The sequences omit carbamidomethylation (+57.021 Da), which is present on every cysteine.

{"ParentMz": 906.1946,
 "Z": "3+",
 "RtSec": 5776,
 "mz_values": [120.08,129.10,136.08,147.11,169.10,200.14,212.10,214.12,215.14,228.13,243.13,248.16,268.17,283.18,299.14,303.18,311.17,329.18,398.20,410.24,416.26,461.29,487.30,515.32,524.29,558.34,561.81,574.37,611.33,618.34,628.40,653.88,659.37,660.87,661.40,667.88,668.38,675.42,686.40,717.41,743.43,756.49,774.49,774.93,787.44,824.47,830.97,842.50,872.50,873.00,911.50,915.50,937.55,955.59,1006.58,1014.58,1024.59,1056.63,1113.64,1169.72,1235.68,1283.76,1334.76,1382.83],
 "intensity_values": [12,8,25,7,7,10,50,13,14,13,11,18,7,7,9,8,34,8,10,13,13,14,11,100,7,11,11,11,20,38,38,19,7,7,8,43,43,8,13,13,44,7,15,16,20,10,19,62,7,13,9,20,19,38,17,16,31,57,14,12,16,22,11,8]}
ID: IPIHLTVYSPNVVNLTLVDLPGLTK
ID confidence: 0.99
Mods: none | Chemical formula: C127H210N30O35 | Calculated monoisotopic mass: 2715.5575 Da | Explained intensity: 76% | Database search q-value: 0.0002 | Order not shown by the fragments: I1-H4, P10-N11, P21-L23
Explained peaks: 147.11 (y1) | 248.16 (y2) | 515.32 (y5) | 628.40 (y6) | 743.43 (y7) | 842.50 (y8) | 955.59 (y9) | 1056.63 (y10) | 1169.72 (y11) | 1283.76 (y12) | 1382.83 (y13) | 461.29 (b4) | 574.37 (b5) | 675.42 (b6) | 774.49 (b7) | 937.55 (b8) | 1024.59 (b9) | 1235.68 (b11) | 618.34 (b11++) | 1334.76 (b12) | 667.88 (b12++) | 717.41 (b13++) | 830.97 (b15++) | 129.10 (y1-H2O) | 1006.58 (b9-H2O) | 200.14 (internal NL-CO) | 212.10 (internal PN) | 214.12 (internal NV) | 215.14 (internal LT) | 228.13 (internal NL) | 268.17 (internal LPG) | 299.14 (internal SPN) | 311.17 (internal PNV) | 329.18 (internal NLT) | 398.20 (internal SPNV) | 410.24 (internal PNVV) | 524.29 (internal PNVVN) | 661.40 (internal PIHLTV) | 136.08 (imm(Y)) | 668.38 (b12++ M+1)
Probably mixed in: ELLAEEAQEFGLSSVVVQTQAALQR, 3+, precursor 906.15. Ions: 243.13 (b2) | 303.18 (y2) | 416.26 (y3) | 487.30 (y4) | 558.34 (y5) | 686.40 (y6) | 787.44 (y7) | 915.50 (y8) | 1014.58 (y9) | 1113.64 (y10)

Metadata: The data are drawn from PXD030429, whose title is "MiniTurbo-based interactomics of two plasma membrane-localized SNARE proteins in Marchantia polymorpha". In terms of species, the sample is from Marchantia polymorpha. Enzyme: trypsin. These are HCD spectra acquired on Q Exactive.